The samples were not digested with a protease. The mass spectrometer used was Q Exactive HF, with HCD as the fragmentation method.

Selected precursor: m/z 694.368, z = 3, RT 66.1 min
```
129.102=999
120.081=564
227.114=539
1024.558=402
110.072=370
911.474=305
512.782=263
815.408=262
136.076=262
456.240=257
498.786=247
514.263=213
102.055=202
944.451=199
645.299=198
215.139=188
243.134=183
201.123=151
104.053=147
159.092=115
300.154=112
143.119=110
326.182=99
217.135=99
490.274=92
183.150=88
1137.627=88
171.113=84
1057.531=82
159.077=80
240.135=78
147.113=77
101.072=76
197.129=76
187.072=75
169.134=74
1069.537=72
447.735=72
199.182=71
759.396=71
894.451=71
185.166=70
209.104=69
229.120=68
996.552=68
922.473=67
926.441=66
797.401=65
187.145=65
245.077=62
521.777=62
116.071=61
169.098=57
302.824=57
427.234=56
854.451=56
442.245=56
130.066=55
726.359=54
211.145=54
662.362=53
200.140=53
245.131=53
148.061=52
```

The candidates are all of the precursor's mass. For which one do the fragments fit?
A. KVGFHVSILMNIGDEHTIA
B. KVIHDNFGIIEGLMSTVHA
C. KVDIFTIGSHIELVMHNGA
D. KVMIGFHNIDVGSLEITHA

Chosen: B (KVIHDNFGIIEGLMSTVHA).

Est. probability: 99%
Interpreted peaks:
102.055 → Imm-E
104.053 → Imm-M
110.072 → Imm-H
120.081 → Imm-F
143.119 → internal GI-CO
159.077 → internal EG-CO
171.113 → internal GI
187.072 → internal EG
201.123 → internal TV
209.104 → y_2-H2O
211.145 → b_2-NH3
215.139 → internal IE-CO
217.135 → internal LM-CO
227.114 → y_2
243.134 → internal IE
245.131 → internal LM
300.154 → internal IEG
326.182 → y_3
427.234 → y_4
456.240 → b_8++
512.782 → b_9++
514.263 → y_5
645.299 → y_6
662.362 → b_12++
797.401 → y_8-H2O
815.408 → y_8
854.451 → b_7
894.451 → b_8-NH3
911.474 → b_8
926.441 → y_9-H2O
944.451 → y_9
1024.558 → b_9
1057.531 → y_10